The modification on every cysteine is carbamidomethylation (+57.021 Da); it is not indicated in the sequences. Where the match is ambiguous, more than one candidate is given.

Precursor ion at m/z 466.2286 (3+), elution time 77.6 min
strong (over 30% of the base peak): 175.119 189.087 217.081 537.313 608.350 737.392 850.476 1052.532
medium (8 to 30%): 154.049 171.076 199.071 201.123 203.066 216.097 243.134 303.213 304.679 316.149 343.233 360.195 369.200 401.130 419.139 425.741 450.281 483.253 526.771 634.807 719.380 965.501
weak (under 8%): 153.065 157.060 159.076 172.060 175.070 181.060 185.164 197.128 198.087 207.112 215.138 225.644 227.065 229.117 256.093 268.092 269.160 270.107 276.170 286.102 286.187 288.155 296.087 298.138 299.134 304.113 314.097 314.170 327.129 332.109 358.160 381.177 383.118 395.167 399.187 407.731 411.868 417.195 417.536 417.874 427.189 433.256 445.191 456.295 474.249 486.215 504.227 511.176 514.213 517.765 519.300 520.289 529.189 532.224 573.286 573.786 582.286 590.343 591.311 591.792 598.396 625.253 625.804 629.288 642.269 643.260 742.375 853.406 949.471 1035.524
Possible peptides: {"GASESDLEASFKR": "99%"}
Matched intensity: 81%; Bond coverage: 11 of 12; Measured neutral mass: 1395.664 Da; Order taken from the database: G1-A2
Marked peaks: {"int. AS": 159.076, "int. SD-CO": 175.070, "y1": 175.119, "int. SE-CO": 189.087, "b3-H2O": 198.087, "int. SE-H2O": 199.071, "int. DL-CO": 201.123, "int. SD": 203.066, "int. LE-CO": 215.138, "b3": 216.097, "int. SE": 217.081, "y3 2+": 225.644, "int. DL": 229.117, "int. LE": 243.134, "y4 2+": 269.160, "int. FK": 276.170, "int. SES-H2O": 286.102, "y2-NH3": 286.187, "int. SDL-H2O": 298.138, "y2": 303.213, "int. SES": 304.113, "y5 2+": 304.679, "int. ESD-H2O": 314.097, "int. LEA": 314.170, "int. SDL": 316.149, "b4-H2O": 327.129, "int. ESD": 332.109, "int. DLE": 358.160, "y6-H2O 2+": 360.195, "y6 2+": 369.200, "int. SESD": 419.139, "y7 2+": 425.741, "y3-NH3": 433.256, "int. ESDL": 445.191, "y3": 450.281, "y8-H2O 2+": 474.249, "y8 2+": 483.253, "y9-H2O 2+": 517.765, "y4-H2O": 519.300, "y4-NH3": 520.289, "y9 2+": 526.771, "b6-H2O": 529.189, "y4": 537.313, "y10-H2O 2+": 582.286, "y5-H2O": 590.343, "y5": 608.350, "y11-H2O 2+": 625.804, "y11 2+": 634.807, "b7-H2O": 642.269, "y6-H2O": 719.380, "y6": 737.392, "y7": 850.476, "y8": 965.501, "y9": 1052.532}

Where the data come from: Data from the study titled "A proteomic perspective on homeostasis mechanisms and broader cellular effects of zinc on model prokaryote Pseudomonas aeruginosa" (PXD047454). The sample derives from Pseudomonas aeruginosa PAO1. The sample: material: cells; medium: M9 minimal medium; time: 16 h (mid-log phase). Protein cleavage by trypsin. Note that the instrument was Q Exactive.